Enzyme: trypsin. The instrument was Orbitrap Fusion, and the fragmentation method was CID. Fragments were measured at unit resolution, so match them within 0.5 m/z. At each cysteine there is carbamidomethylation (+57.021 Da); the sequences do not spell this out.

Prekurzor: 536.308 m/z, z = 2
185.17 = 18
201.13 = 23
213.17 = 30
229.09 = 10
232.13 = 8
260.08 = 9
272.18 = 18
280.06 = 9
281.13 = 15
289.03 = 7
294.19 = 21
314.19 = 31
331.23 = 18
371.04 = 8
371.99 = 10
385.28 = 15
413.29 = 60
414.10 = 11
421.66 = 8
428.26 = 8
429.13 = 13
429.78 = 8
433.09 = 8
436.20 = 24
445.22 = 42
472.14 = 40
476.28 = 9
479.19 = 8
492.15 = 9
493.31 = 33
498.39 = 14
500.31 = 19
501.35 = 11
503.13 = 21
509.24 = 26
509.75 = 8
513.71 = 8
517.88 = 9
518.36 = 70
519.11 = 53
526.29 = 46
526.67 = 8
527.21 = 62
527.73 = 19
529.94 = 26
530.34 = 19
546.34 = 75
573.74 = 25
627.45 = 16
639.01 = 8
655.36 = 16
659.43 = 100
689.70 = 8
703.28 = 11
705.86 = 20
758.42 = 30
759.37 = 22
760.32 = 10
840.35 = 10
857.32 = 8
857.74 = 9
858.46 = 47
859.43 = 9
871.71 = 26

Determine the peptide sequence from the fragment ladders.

The precursor at m/z 536.308 with charge 2+ has a neutral mass of 1070.601 Da.

y ladder, read from the C-terminal end, beginning with water plus a proton (19.018):
y2 232.13: +213.11 = a gap (could be G + R, or N + V, in either order)
y3 331.23: +99.10 = V
y4 445.22: +113.99 = N
y5 546.34: +101.12 = T
y6 659.43: +113.09 = L/I
y7 758.42: +98.99 = V
y8 871.71: +113.29 = L/I
Interval from the last y ion to the full peptide (MH+): 199.90 = a gap (could be A + E, or L/I + S, or T + V, in either order)

Here is the b series, read from the N-terminus and starting from a proton (1.007):
b2 201.13: +200.12 = a gap (could be A + E, or L/I + S, or T + V, in either order)
b3 314.19: +113.06 = L/I
b4 413.29: +99.10 = V
b5 526.29: +113.00 = L/I
b6 627.45: +101.16 = T

Reading, N- to C-terminus: <gap 200.12>LVLTNV<gap 213.11> (unresolved stretches are given as masses). L = Leu or Ile.

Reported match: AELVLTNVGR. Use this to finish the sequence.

200.12 = AE (calculated 200.080)
213.11 = GR (calculated 213.123)
Calculated mass 1070.608 Da; observed 1070.601 Da.

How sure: high, 99%
Fragment assignments: y6 659.43; y5 546.34; parent-H2O^2 527.21; b4 413.29; b5 526.29; y4 445.22; b3 314.19; y7 758.42; y8 871.71; b2 201.13; y3 331.23; b6 627.45; a4 385.28; a5 498.39; b4 isotope 414.10; y4-NH3 428.26; y2 232.13